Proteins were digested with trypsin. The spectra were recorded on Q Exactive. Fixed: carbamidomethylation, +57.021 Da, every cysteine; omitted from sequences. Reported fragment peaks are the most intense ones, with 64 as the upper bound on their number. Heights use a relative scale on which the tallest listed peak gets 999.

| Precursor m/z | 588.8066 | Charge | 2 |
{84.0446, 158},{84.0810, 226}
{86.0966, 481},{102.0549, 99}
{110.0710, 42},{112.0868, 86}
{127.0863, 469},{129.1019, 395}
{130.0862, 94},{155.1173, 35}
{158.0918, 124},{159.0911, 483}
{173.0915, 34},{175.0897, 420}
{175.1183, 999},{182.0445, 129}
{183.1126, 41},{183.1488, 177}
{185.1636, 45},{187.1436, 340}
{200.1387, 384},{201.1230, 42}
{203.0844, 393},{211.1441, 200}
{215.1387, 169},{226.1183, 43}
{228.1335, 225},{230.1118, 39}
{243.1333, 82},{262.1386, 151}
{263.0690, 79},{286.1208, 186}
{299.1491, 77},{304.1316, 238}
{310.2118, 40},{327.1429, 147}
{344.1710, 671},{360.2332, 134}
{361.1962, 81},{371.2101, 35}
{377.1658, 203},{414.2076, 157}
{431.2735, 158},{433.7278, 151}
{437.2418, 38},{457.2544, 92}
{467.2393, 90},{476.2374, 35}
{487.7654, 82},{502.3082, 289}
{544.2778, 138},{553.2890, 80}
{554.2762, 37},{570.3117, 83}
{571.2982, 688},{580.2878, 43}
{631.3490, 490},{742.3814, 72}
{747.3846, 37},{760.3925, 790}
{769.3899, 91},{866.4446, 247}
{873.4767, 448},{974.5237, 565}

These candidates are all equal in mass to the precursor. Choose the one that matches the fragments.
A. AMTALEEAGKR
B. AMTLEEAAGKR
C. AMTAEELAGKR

Answer: B

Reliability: 0.99
Peaks accounted for:
84.0446 → E-H2O immonium
84.0810 → K-NH3 immonium
86.0966 → L/I immonium
102.0549 → E immonium
112.0868 → R-NH3 immonium
158.0918 → y1-NH3+
175.0897 → a2+
175.1183 → y1+
187.1436 → int TL-CO
203.0844 → b2+
215.1387 → int TL
243.1333 → int LE
286.1208 → b3-H2O+
304.1316 → b3+
360.2332 → y3+
431.2735 → y4+
437.2418 → y8++
487.7654 → y9++
502.3082 → y5+
544.2778 → y10-H2O++
553.2890 → y10++
580.2878 → precursor-NH3++
631.3490 → y6+
742.3814 → y7-H2O+
760.3925 → y7+
873.4767 → y8+
974.5237 → y9+